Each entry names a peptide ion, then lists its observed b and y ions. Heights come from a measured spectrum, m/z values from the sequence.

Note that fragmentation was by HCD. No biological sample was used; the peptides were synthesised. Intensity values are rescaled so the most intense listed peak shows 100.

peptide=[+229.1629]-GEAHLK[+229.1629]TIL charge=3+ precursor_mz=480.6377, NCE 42
132.102	1	y1
287.192	5	b1
312.669	66	b4^2
346.234	4	y3
369.211	7	b5^2
416.234	55	b2
487.271	100	b3
547.840	3	b6^2
624.330	23	b4
703.492	6	y4
737.414	2	b5
816.576	2	y5

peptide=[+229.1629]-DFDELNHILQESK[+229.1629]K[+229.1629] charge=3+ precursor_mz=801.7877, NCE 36
345.197	22	b1
367.270	1	y2^2
376.276	29	y1
410.786	14	y3^2
475.308	5	y4^2
492.266	5	b2
539.337	12	y5^2
550.764	71	b7^2
595.879	28	y6^2
607.292	59	b3
652.421	20	y7^2
663.848	12	b9^2
720.951	18	y8^2
727.878	5	b10^2
733.534	8	y2
736.335	29	b4
777.972	8	y9^2
792.399	4	b11^2
820.566	25	y3
834.514	12	y10^2
849.419	28	b5
899.035	17	y11^2
949.608	25	y4
956.549	5	y12^2
963.462	100	b6
1014.544	5	b13^2
1030.083	12	y13^2
1077.667	36	y5
1100.521	26	b7
1190.751	70	y6
1213.605	11	b8
1303.835	14	y7
1326.689	5	b9
1440.894	3	y8
1454.748	3	b10

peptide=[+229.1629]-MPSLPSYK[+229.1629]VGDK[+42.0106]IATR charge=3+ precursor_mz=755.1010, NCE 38
175.119	8	y1
276.167	1	y2
347.204	3	y3
361.211	32	b1
460.288	1	y4
545.295	5	b3
629.888	2	y9^2
630.393	22	y5
658.380	7	b4
681.896	5	b8^2
711.419	2	y10^2
731.431	3	b9^2
745.420	1	y6
754.935	6	y11^2
755.432	100	b5
802.442	6	y7
803.462	16	y12^2
817.455	9	b11^2
842.464	1	b6
860.004	2	y13^2
901.510	3	y8
902.508	4	b12^2
903.520	4	y14^2
952.046	23	y15^2
959.050	1	b13^2
1045.092	1	b15^2
1605.916	2	y12